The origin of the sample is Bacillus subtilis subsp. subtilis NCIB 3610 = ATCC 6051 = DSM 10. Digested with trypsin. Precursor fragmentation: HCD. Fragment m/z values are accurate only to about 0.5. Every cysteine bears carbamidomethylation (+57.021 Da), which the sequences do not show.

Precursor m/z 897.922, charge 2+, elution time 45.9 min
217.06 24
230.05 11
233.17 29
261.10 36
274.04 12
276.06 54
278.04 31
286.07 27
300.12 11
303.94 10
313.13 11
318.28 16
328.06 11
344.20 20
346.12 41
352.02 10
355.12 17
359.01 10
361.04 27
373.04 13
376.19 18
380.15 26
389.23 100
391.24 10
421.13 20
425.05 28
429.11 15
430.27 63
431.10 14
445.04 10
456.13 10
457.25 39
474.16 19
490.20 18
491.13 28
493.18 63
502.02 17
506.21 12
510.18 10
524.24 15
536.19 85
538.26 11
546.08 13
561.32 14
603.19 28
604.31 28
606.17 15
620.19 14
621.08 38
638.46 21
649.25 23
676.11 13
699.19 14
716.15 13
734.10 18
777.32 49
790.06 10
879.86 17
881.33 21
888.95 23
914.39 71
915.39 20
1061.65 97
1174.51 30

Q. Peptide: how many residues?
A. 16 residues long.

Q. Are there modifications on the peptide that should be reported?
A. No, none to report.

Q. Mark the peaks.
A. y(4) = 430.27; y(7) +TMD = 777.32; y(8) +H = 914.39; y(9) +F = 1061.65; y(10) +L = 1174.51; y(11)++ +T = 638.46; y(14)++ +SSE = 790.06; b(2) +DT = 217.06; b(3) +S = 303.94; b(6) +SET = 621.08; b(8) +LF = 881.33; b(3)-H2O = 286.07; b(4)-H2O = 373.04; b(6)-H2O = 603.19; a(3) = 276.06; parent-H2O++ = 888.95; y(4) 13C = 431.10; y(8) 13C = 915.39

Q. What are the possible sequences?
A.
* DTSSETLFHTMDAAIR: 99%

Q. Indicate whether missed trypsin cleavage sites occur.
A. Count: 0.